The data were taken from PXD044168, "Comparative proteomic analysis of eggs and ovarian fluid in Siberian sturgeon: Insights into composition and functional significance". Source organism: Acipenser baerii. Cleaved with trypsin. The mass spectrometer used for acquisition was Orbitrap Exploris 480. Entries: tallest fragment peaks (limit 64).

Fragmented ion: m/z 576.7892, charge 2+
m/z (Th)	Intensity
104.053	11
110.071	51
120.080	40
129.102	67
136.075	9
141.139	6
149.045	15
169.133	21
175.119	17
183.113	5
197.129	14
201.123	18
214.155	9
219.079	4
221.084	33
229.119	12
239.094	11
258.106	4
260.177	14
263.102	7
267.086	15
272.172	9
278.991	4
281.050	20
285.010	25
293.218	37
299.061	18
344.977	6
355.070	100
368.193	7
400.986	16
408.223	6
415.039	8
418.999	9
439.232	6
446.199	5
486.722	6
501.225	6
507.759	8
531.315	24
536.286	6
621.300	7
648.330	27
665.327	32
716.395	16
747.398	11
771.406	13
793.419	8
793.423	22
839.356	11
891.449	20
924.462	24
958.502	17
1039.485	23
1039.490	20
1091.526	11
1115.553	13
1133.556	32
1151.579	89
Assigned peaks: 104.053 = Imm-M; 120.080 = Imm-F; 129.102 = y1-18; 201.123 = a2; 229.119 = b2; 408.223 = y3; 536.286 = y4; 665.327 = y5; 793.419 = y6; 924.462 = y7; 1039.490 = y8
Candidate: IDMKEQNFK (prob. 0.99)
PTMs: none | Theoretical neutral mass: 1151.5645 Da | Explained intensity: 22% | Cleavages seen: 6 of 8 | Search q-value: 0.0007 | Observed mass: 1151.564 Da | Order taken from the database: N7-K9